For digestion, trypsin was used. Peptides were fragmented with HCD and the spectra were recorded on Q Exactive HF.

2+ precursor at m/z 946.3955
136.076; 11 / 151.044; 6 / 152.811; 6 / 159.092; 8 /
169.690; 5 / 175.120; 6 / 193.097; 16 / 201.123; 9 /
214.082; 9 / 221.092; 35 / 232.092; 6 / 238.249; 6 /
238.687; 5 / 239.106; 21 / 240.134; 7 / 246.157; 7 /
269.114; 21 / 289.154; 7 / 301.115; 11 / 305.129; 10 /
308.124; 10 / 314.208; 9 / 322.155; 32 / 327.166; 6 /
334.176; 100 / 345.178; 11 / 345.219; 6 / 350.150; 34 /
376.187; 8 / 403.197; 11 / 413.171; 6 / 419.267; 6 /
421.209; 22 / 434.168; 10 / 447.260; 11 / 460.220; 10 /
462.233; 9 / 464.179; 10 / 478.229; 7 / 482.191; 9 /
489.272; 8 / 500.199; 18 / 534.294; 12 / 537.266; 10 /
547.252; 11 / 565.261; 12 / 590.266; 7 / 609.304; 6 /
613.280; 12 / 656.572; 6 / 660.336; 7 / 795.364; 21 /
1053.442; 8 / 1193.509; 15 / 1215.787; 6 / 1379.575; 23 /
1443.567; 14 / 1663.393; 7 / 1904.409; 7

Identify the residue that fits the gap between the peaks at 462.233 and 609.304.
With a residue mass of 147.068, phenylalanine (F) matches the gap of 147.071.

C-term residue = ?
The residue is arginine (R).

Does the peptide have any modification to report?
Yes, it carries oxidation on M7.

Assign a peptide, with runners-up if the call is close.
1) WYVGEGM(+15.99)EEGEFSEAR (0.99)

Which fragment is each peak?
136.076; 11 immonium Y / 151.044; 6 n/a / 152.811; 6 n/a / 159.092; 8 immonium W /
169.690; 5 n/a / 175.120; 6 y1 / 193.097; 16 n/a / 201.123; 9 n/a /
214.082; 9 n/a / 221.092; 35 n/a / 232.092; 6 n/a / 238.249; 6 n/a /
238.687; 5 n/a / 239.106; 21 n/a / 240.134; 7 n/a / 246.157; 7 y2 /
269.114; 21 n/a / 289.154; 7 n/a / 301.115; 11 n/a / 305.129; 10 n/a /
308.124; 10 n/a / 314.208; 9 n/a / 322.155; 32 a2 / 327.166; 6 n/a /
334.176; 100 n/a / 345.178; 11 n/a / 345.219; 6 n/a / 350.150; 34 b2 /
376.187; 8 n/a / 403.197; 11 n/a / 413.171; 6 n/a / 419.267; 6 n/a /
421.209; 22 n/a / 434.168; 10 n/a / 447.260; 11 n/a / 460.220; 10 n/a /
462.233; 9 y4 / 464.179; 10 n/a / 478.229; 7 n/a / 482.191; 9 n/a /
489.272; 8 n/a / 500.199; 18 n/a / 534.294; 12 n/a / 537.266; 10 n/a /
547.252; 11 n/a / 565.261; 12 n/a / 590.266; 7 n/a / 609.304; 6 y5 /
613.280; 12 n/a / 656.572; 6 n/a / 660.336; 7 n/a / 795.364; 21 y7 /
1053.442; 8 y9 / 1193.509; 15 y11-CH4SO / 1215.787; 6 n/a / 1379.575; 23 y13-CH4SO /
1443.567; 14 y13 / 1663.393; 7 n/a / 1904.409; 7 n/a

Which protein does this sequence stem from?
Tubulin alpha-1A chain (TUBA1A, Q71U36), residues 407 to 422; the same sequence is also encoded elsewhere (other genes: 6).

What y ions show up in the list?
y1, y2, y4, y5, y7, y9 and y13.

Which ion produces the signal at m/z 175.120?
Ion y1 is the peak at m/z 175.120: the last residue (R), charge 1+.

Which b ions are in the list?
b2.